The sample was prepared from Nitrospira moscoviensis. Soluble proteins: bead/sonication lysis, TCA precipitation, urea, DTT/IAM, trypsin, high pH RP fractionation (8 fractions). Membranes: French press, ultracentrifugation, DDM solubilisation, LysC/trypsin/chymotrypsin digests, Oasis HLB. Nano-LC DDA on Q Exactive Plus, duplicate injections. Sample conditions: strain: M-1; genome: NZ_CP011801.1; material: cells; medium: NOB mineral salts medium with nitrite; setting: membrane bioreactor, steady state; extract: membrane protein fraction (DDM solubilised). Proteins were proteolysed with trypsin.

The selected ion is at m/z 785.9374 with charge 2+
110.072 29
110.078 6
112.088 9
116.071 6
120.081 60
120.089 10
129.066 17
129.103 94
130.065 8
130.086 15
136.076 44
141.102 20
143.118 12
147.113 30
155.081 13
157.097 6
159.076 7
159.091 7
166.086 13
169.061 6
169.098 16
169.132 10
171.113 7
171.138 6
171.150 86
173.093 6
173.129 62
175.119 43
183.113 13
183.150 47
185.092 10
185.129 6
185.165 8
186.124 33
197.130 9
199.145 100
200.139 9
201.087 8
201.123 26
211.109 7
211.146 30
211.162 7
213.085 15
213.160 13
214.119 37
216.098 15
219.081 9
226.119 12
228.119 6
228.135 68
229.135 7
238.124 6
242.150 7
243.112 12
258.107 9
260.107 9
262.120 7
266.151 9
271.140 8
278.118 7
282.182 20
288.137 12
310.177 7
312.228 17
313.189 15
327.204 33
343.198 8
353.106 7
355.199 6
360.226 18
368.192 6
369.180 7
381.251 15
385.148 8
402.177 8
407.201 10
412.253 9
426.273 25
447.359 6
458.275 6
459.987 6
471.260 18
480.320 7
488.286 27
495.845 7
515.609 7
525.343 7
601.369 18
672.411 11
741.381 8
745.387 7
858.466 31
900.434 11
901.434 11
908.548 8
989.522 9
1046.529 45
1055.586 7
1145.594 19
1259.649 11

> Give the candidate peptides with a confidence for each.
VVLNVGMGEAIQNVK (prob. 0.99)

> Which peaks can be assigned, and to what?
mz,ion
129.103,y1-H2O
130.086,y1-NH3
147.113,y1
171.150,a2
199.145,b2
258.107,internal GEA
271.140,internal NVG
288.137,internal VGM
312.228,b3
313.189,internal AIQ
327.204,internal VLN
343.198,y3-NH3
360.226,y3
426.273,b4
471.260,y4-NH3
488.286,y4
525.343,b5
601.369,y5
672.411,y6
858.466,y8
989.522,y9
1046.529,y10
1145.594,y11
1259.649,y12

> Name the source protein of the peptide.
Large ribosomal subunit protein uL5 (rplE, A0A0K2G9J7), residues 70 to 84.

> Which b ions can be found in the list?
b2, b3, b4 and b5.